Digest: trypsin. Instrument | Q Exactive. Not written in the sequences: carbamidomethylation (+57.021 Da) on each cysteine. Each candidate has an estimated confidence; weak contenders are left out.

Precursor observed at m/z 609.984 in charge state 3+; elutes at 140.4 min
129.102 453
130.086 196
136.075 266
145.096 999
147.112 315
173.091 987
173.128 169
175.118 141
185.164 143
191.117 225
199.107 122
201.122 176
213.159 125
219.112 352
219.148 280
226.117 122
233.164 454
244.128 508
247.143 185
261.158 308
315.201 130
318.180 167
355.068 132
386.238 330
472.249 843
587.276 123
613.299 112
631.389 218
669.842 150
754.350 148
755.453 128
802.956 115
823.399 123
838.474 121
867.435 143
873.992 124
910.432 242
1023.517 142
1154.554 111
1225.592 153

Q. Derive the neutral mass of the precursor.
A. Computed: 1826.930 Da. Method: (m/z − 1.00728) × 3.

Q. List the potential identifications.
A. TAAFVLAMLSHVDPNNK - 0.99

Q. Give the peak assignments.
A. [(147.112, "y(1)"), (261.158, "y(2)"), (472.249, "y(4)"), (587.276, "y(5)"), (823.399, "y(7)"), (910.432, "y(8)"), (1023.517, "y(9)"), (1154.554, "y(10)"), (1225.592, "y(11)"), (613.299, "y(11)(2+)"), (669.842, "y(12)(2+)"), (173.091, "b(2)"), (244.128, "b(3)"), (129.102, "y(1)-H2O"), (130.086, "y(1)-NH3"), (226.117, "b(3)-H2O"), (145.096, "a(2)"), (173.128, "int. LS-CO"), (185.164, "int. VL-CO"), (191.117, "int. AF-CO"), (201.122, "int. LS"), (213.159, "int. VL"), (219.112, "int. AF"), (219.148, "int. FV-CO"), (247.143, "int. FV"), (318.180, "int. AFV")]

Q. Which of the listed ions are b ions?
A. b2 and b3.

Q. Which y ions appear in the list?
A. y1, y2, y4, y5, y7, y8, y9, y10, y11 and y12.

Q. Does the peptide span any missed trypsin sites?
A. Missed sites: 0.

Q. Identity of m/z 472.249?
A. The peak at m/z 472.249 is the ion y(4), which here means the last 4 residues (PNNK), charge 1+.